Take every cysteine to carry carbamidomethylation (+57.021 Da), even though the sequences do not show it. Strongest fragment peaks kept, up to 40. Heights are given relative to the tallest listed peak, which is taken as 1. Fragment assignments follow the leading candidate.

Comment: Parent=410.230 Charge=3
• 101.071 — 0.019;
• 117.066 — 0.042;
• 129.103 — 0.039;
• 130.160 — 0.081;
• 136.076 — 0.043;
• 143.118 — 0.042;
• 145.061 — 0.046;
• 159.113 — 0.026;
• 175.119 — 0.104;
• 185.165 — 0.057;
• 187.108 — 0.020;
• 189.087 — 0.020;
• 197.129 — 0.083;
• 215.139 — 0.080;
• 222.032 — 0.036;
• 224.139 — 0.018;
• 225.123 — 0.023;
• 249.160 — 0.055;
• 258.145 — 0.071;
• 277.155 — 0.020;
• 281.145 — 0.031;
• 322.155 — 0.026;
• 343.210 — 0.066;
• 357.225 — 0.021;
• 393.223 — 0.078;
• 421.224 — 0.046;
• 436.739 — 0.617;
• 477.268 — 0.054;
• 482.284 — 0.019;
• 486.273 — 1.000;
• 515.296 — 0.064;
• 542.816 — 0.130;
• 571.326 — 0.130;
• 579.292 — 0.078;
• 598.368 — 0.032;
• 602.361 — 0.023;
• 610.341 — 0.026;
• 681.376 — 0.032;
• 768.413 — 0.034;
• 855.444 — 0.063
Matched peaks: 175.119 = y1; 343.210 = y3; 393.223 = y7^2+; 436.739 = y8^2+; 486.273 = y9^2+; 542.816 = y10^2+; 571.326 = y11^2+; 145.061 = b2; 258.145 = b3; 482.284 = y4-NH3; 610.341 = y5-NH3; 681.376 = y6-NH3; 768.413 = y7-NH3; 855.444 = y8-NH3; 477.268 = y9-H2O^2+; 117.066 = a2; 159.113 = internal-VS-CO; 187.108 = internal-VS; 101.071 = imm(Q)
Possible identities:
- SGIVSSAQRPAR (confident)
Modified residues: none; Matched intensity: 74%; Cleavages seen: 7 of 11; Precursor neutral mass: 1227.668 Da; Order taken from the database: S6-R9, P10-A11

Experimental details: The sample analysed here came from Homo sapiens. Note that fragmentation was by HCD.